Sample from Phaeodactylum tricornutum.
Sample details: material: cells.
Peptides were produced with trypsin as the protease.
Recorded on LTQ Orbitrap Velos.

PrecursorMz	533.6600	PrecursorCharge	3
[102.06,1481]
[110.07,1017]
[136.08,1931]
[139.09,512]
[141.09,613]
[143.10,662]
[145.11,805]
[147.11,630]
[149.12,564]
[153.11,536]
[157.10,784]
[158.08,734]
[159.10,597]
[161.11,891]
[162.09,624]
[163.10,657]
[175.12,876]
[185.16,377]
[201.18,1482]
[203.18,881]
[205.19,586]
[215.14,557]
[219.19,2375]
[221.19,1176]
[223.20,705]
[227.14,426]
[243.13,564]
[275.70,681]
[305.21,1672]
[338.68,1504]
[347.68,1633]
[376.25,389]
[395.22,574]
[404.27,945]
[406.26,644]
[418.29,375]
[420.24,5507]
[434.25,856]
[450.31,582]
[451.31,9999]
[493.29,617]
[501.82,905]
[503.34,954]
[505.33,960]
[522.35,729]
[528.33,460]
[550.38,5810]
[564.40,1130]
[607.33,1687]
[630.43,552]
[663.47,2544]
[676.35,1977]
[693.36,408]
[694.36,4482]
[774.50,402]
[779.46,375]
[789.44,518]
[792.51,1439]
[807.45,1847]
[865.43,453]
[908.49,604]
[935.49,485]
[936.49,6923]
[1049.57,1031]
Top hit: [iTRAQ8plex]-TSNSLEIVK[iTRAQ8plex]
Est. probability: 99%
Modified residues: an iTRAQ 8-plex tag on the N-terminus and an iTRAQ 8-plex tag on K9
Calculated mass: 1597.9500 Da
Precursor mass error: +5.1 ppm
Cleavages seen: 8 of 8
Protein match: DNA-directed RNA polymerase subunit beta'' (rpoC2, A0T0D9)
Taxon: Phaeodactylum tricornutum
Neutral mass: 1597.958 Da
Assignments:
imm. E	102.06
internal LE-CO	215.14
internal LE	243.13
y2 2+	275.70
tag ion	305.21
b1	406.26
y1	451.31
b2	493.29
y2	550.38
b3	607.33
y3	663.47
b4-H2O	676.35
b4	694.36
y4-H2O	774.50
a5	779.46
b5-H2O	789.44
y4	792.51
b5	807.45
a6	908.49
b6	936.49
b7	1049.57